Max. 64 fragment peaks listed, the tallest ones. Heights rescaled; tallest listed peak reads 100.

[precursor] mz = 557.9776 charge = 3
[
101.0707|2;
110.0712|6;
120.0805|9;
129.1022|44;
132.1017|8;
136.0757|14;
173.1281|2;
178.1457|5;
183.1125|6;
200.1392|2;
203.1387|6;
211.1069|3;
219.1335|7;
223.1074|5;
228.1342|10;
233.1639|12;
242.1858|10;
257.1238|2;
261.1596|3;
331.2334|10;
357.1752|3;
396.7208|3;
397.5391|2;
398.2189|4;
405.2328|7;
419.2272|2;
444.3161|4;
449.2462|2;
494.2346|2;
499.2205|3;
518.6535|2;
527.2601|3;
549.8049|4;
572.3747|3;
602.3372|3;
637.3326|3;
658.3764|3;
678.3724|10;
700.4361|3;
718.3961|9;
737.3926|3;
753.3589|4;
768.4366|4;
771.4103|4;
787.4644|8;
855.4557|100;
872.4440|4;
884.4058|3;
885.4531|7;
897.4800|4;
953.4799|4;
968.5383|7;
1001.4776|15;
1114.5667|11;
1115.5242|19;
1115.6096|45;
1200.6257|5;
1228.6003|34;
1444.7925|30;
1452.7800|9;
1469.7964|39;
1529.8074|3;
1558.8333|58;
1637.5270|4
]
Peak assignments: 203.1387 is y2 +IA, 331.2334 is y3 +K, 444.3161 is y4 +I, 572.3747 is y5 +Q, 700.4361 is y7 +GA, 787.4644 is y8 +S, 658.3764 is y12++, 1444.7925 is y13 +E, 1558.8333 is y14 +N, 228.1342 is b2 +IN, 357.1752 is b3 +E, 885.4531 is b7, 1228.6003 is b11, 1469.7964 is b13 +IK, 771.4103 is y14-NH3++, 211.1069 is b2-NH3, 737.3926 is b6-NH3, 200.1392 is a2, 257.1238 is internal GAQ, 101.0707 is immonium Q
Rank 1: INEIRQMSGAQIKIA (very high)
Formula: C71H126N22O22S
Mass error: -1.7 ppm
Matched intensity: 35%
Backbone bonds with an ion: 9 of 14
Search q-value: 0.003
Precursor neutral mass: 1670.911 Da

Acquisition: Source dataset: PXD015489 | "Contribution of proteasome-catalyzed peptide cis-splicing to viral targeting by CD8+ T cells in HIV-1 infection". Species sampled: Homo sapiens. Recorded for this sample: strain: CD4.221 HLA-C*03:03 transfectant; material: B cell line cells; treatment: HIV-1 NL4-3 infection; extract: HLA class I-bound peptides (W6/32 immunoprecipitation). The peptides were analyzed without enzymatic digestion. The experiment used Orbitrap Fusion Lumos as its mass spectrometer.